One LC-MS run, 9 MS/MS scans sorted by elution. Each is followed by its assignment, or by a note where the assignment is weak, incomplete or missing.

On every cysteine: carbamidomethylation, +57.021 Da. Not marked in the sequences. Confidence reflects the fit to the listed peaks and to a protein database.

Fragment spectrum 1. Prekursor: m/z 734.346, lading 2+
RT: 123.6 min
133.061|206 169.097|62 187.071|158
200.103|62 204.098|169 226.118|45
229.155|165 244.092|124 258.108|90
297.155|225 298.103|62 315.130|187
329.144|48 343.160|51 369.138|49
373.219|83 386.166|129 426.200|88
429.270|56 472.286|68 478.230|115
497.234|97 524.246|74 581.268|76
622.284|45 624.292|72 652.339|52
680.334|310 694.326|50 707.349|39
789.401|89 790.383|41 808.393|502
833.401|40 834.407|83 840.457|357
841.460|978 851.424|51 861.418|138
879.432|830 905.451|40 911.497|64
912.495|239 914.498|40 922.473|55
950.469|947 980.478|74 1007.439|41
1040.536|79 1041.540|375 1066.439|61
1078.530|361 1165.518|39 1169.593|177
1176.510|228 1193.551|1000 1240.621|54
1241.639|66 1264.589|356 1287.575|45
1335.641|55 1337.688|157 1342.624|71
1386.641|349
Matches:
1. TGVHEGVQAAQDAAN [very high]
Calculated monoisotopic mass: 1466.6750 Da
Residues whose order the peaks leave open: T1-E5
Assignments:
133.061 y1
187.071 y2-NH3
200.103 internal-QA
204.098 y2
244.092 internal-QD
258.108 y3-NH3
315.130 internal-AQD
386.166 internal-AAQD
524.246 b5
581.268 b6
624.292 b13-NH3^2
652.339 a7
680.334 b7
790.383 b8-H2O
808.393 b8
861.418 b9-H2O
879.432 b9
922.473 a10
950.469 b10
1078.530 b11
1193.551 b12
1264.589 b13

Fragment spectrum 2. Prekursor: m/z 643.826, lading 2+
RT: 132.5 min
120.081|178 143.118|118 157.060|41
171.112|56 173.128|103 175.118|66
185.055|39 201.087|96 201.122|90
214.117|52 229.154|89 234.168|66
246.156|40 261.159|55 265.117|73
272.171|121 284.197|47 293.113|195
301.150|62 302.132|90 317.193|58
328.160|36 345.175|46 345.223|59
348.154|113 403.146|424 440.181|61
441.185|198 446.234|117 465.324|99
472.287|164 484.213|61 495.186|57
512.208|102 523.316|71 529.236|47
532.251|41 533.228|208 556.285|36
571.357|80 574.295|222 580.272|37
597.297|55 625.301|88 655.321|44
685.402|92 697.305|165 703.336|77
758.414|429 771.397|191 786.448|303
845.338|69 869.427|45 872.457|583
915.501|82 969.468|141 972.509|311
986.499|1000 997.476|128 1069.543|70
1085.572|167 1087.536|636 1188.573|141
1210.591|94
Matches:
1. SNVNNIAQEAAR [very high]
Calculated monoisotopic mass: 1285.6375 Da
Species: Schaalia odontolytica
Residues whose order the peaks leave open: S1-N2, I6-A7
Assignments:
175.118 y1
185.055 b2-NH3
246.156 y2
301.150 b3
317.193 y3
328.160 internal-NVN
446.234 y4
512.208 b5-NH3
529.236 b5
556.285 y5-H2O
574.295 y5
758.414 y7
872.457 y8
969.468 y9-NH3
986.499 y9
1085.572 y10

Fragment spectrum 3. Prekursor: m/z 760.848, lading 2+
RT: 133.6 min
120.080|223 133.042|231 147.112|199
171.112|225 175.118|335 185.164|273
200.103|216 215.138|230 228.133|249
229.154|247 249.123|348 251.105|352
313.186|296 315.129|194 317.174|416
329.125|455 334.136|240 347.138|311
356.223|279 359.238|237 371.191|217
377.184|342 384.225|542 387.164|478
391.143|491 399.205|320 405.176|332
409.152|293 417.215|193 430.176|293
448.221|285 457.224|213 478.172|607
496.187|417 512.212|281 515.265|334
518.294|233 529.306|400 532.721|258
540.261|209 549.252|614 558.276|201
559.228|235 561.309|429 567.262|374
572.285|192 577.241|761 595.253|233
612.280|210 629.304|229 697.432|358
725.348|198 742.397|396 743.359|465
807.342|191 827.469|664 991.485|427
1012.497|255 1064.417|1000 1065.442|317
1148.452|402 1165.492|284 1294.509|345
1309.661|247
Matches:
1. IIETPCAECSGAGR [moderate]
Assignments:
133.042 C(cam) immonium
175.118 y1
356.223 b3
532.721 y10^2
807.342 y8
1064.417 y10
1148.452 y11-NH3
1165.492 y11
1294.509 y12

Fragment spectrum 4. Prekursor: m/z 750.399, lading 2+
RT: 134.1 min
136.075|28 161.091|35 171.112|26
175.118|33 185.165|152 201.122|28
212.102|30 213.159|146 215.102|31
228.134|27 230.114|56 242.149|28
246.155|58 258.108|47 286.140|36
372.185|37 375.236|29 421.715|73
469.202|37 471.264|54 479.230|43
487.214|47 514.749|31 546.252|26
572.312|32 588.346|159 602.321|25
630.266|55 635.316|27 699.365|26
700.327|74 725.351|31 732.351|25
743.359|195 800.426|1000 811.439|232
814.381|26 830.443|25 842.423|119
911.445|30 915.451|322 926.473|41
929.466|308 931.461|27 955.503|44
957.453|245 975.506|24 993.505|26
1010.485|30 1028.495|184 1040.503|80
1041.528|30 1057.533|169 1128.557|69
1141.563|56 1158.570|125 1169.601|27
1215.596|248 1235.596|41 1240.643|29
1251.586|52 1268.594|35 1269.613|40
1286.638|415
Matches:
1. IVAGTQEPDGGVVTR picked at isotope +1 [very high]
Calculated monoisotopic mass: 1497.7787 Da
Residues whose order the peaks leave open: I1-V2, P8-D9, G10-V12, V13-T14
Assignments:
171.112 internal-VA
175.118 y1
185.165 a2
201.122 internal-VT
212.102 internal-TQ-H2O
213.159 b2
228.134 internal-VAG
230.114 internal-TQ
258.108 internal-QE
375.236 y3
588.346 y6
699.365 b7
800.426 y8
911.445 b9
929.466 y9
1040.503 y10-NH3
1057.533 y10
1158.570 y11
1215.596 y12
1269.613 y13-NH3
1286.638 y13

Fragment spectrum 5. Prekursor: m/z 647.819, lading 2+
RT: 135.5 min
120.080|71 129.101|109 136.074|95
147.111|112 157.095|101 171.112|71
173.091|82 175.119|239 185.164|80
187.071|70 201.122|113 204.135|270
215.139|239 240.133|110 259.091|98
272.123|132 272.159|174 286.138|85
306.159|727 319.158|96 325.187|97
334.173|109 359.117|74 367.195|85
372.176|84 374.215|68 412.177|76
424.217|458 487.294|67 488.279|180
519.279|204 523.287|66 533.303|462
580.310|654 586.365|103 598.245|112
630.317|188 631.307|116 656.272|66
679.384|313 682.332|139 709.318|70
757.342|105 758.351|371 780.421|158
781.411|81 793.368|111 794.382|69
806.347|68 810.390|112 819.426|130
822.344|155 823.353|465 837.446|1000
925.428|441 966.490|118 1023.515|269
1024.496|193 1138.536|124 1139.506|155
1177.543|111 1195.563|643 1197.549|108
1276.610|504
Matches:
1. VGDGEGTVGVGYGK [very high]
Calculated monoisotopic mass: 1293.6201 Da
Species: Schaalia odontolytica
Residues whose order the peaks leave open: none
Assignments:
129.101 a2
136.074 Y immonium
147.111 y1
157.095 b2
187.071 internal-GE
201.122 internal-TV
204.135 y2
272.123 b3
359.117 internal-GDGE
367.195 y3
424.217 y4
523.287 y5
580.310 y6
598.245 b7-H2O
679.384 y7
780.421 y8
819.426 y9-H2O
837.446 y9
966.490 y10
1023.515 y11
1138.536 y12
1177.543 y13-H2O
1195.563 y13

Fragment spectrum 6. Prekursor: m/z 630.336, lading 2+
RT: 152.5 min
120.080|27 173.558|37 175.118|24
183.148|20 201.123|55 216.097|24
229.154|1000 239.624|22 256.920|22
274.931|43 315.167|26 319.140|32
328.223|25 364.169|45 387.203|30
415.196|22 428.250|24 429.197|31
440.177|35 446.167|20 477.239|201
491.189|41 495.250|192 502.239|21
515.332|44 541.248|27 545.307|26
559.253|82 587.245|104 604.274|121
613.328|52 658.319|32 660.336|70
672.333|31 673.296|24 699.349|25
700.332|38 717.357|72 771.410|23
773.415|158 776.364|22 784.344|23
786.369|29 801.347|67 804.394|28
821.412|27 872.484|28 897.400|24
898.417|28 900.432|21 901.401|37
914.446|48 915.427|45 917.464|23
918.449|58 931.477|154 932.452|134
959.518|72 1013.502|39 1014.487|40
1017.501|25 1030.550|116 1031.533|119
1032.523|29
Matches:
1. IGDGNFISQVPL [high]
Calculated monoisotopic mass: 1258.6558 Da
Residues whose order the peaks leave open: I1-F6, P11-L12
Assignments:
120.080 F immonium
201.123 internal-IS
216.097 internal-SQ
229.154 y2
315.167 internal-SQV
319.140 internal-GNF
328.223 y3
428.250 internal-ISQV
440.177 b5-NH3
587.245 b6-NH3
604.274 b6
699.349 b7-H2O
700.332 b7-NH3
717.357 b7
786.369 b8-H2O
804.394 b8
914.446 b9-H2O
915.427 b9-NH3
932.452 b9
1013.502 b10-H2O
1014.487 b10-NH3
1031.533 b10

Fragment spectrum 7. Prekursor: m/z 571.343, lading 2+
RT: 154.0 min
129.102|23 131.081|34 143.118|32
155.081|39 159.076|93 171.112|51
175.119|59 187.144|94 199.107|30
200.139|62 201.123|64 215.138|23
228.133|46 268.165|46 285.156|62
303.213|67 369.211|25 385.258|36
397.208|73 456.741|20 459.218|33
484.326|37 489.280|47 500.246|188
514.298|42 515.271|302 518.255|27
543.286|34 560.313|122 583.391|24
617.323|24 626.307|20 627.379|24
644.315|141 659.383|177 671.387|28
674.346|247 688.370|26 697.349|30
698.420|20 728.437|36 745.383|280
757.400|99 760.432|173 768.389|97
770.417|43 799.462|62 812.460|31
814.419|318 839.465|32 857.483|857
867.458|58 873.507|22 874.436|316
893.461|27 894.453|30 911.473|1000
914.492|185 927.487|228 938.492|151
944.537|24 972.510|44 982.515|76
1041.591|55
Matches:
1. LGIPTVASVQR picked at isotope +1 [very high]
Calculated monoisotopic mass: 1139.6663 Da
Residues whose order the peaks leave open: S8-Q10
Assignments:
143.118 a2
171.112 b2
175.119 y1
268.165 internal-GIP
369.211 internal-GIPT
489.280 y4
514.298 y10^2
543.286 y5-NH3
560.313 y5
659.383 y6
760.432 y7
839.465 y8-H2O
857.483 y8

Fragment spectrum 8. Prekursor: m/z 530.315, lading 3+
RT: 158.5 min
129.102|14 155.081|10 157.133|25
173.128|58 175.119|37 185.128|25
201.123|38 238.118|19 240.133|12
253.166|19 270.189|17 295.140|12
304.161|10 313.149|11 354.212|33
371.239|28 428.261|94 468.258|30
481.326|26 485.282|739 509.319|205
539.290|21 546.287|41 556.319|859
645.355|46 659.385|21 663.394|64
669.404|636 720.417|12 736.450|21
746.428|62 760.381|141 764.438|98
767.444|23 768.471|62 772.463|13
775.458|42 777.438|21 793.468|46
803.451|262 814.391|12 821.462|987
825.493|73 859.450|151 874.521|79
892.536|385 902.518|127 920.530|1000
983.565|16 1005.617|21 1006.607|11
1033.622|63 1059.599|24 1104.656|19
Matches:
1. LRPAAPGTGVIAGGPVR [very high]
Calculated monoisotopic mass: 1587.9209 Da
Species: Schaalia odontolytica
Residues whose order the peaks leave open: L1-R2, P3-A5, P15-V16
Assignments:
155.081 internal-PG
157.133 internal-IA-CO
175.119 y1
185.128 internal-IA
240.133 internal-PAA
253.166 b2-NH3
270.189 b2
313.149 internal-PGTG
354.212 y3-NH3
371.239 y3
428.261 y4
468.258 y5-NH3
481.326 a5
485.282 y5
509.319 b5
539.290 y6-NH3
556.319 y6
663.394 b7
669.404 y7
736.450 a8
746.428 b8-H2O
764.438 b8
768.471 y8
793.468 a9
803.451 b9-H2O
821.462 b9
825.493 y9
892.536 a10
902.518 b10-H2O
920.530 b10
983.565 y11
1005.617 a11
1033.622 b11
1104.656 b12

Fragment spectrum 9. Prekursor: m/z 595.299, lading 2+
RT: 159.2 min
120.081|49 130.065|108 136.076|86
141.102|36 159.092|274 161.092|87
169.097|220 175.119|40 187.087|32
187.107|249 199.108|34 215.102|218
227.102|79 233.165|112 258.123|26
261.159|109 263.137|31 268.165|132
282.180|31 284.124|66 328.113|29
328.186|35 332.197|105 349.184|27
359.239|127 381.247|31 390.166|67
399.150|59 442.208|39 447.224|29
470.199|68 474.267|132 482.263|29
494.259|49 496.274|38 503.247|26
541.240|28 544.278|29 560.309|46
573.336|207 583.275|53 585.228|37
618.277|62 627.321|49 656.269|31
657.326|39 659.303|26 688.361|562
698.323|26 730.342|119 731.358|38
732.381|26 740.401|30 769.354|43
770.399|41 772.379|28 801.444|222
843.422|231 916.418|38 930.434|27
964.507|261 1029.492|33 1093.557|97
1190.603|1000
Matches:
1. LFAIDPDAWAA [high]
Calculated monoisotopic mass: 1188.5815 Da
Species: Schaalia odontolytica
Residues whose order the peaks leave open: L1-F2, I4-D5, P6-D7
Assignments:
120.081 F immonium
159.092 W immonium
161.092 y2
233.165 a2
261.159 b2
332.197 b3
560.309 b5
772.379 b7
843.422 b8

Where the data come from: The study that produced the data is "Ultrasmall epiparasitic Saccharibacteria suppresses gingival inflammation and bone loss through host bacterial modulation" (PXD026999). Sample organism: Schaalia odontolytica. The study asks how association with the ultrasmall epibiont Saccharibacteria (TM7) changes its host bacterium Schaalia odontolytica XH001 and its ability to induce periodontal inflammation. Cell wall proteomes of XH001 cultures with and without the TM7 epibiont (5 biological replicates each) were compared by nanoLC-MS/MS. Cells grown 24 h in BHI; SDS boiling, freeze-thaw and washes to purify cell walls; mutanolysin release of cell wall proteins; FASP trypsin digestion; C18 cleanup; nanoLC-MS/MS on Orbitrap Fusion. Recorded for this sample: material: cell wall; medium: brain heart infusion (BHI) broth; time: 24 h growth; extract: mutanolysin-released cell wall proteins. Proteolysis: trypsin. The spectra were recorded on Orbitrap Fusion.